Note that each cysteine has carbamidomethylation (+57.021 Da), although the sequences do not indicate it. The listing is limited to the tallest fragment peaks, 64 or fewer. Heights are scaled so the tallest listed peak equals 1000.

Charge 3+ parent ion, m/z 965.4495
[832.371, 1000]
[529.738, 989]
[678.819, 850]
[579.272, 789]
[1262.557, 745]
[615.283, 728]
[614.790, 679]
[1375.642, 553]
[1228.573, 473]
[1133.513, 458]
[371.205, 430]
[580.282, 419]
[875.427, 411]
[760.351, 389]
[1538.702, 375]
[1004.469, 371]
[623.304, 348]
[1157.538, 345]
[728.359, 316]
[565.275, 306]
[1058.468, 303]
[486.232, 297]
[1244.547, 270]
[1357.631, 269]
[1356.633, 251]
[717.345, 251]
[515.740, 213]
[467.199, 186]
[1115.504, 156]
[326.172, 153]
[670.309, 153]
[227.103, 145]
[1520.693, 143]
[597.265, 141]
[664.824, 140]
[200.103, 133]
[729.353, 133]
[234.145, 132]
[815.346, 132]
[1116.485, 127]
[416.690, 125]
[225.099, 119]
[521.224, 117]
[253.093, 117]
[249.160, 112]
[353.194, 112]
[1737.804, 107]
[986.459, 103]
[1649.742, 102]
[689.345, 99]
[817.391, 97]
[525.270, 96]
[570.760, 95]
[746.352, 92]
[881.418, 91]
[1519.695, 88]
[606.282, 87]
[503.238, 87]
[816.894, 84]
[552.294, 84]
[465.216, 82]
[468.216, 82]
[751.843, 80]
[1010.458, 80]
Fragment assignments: [(234.145, "y2 +SK"), (371.205, "y3 +H"), (486.232, "y4 +D"), (728.359, "y6 +IE"), (875.427, "y7 +F"), (1004.469, "y8 +E"), (1133.513, "y9 +E"), (1262.557, "y10 +E"), (1375.642, "y11 +L"), (1538.702, "y12 +Y"), (1737.804, "y14 +AQ"), (467.199, "b4"), (580.282, "b5 +L"), (717.345, "b6 +H"), (832.371, "b7 +D"), (416.690, "b7(2+)"), (465.216, "b8(2+) +P"), (1058.468, "b9 +E"), (529.738, "b9(2+)"), (1157.538, "b10 +V"), (579.272, "b10(2+)"), (1228.573, "b11 +A"), (614.790, "b11(2+)"), (1356.633, "b12 +Q"), (678.819, "b12(2+)"), (1519.695, "b13 +Y"), (760.351, "b13(2+)"), (816.894, "b14(2+) +L"), (881.418, "b15(2+) +E"), (1010.458, "b17(2+) +EE"), (353.194, "y3-18"), (597.265, "y5-18"), (986.459, "y8-18"), (1115.504, "y9-18"), (1116.485, "y9-17"), (1244.547, "y10-18"), (1357.631, "y11-18"), (1520.693, "y12-18"), (1649.742, "y13-17"), (225.099, "b4-18(2+)"), (815.346, "b7-17"), (521.224, "b9-17(2+)"), (570.760, "b10-17(2+)"), (606.282, "b11-17(2+)"), (670.309, "b12-17(2+)"), (751.843, "b13-17(2+)"), (552.294, "a5"), (689.345, "a6"), (200.103, "AQ internal"), (227.103, "PE internal"), (253.093, "HD internal"), (326.172, "PEV internal"), (503.238, "HLHD internal"), (525.270, "PEVAQ internal"), (817.391, "b14(2+) M+1")]
Plausible peptides: {"NSQHLHDPEVAQYLEEEFIEDHSK": "confident, 99%"}
Error: +3.9 ppm
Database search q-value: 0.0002
Measured neutral mass: 2893.327 Da
Stretches of unproven order: N1-H4, I19-E20, S23-K24

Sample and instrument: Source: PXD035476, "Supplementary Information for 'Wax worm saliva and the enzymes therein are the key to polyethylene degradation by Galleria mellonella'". The sample under study is from Galleria mellonella. The sample: material: saliva; time: larva; medium: beeswax. Protease for the digest: trypsin. Spectra were acquired on Q Exactive HF.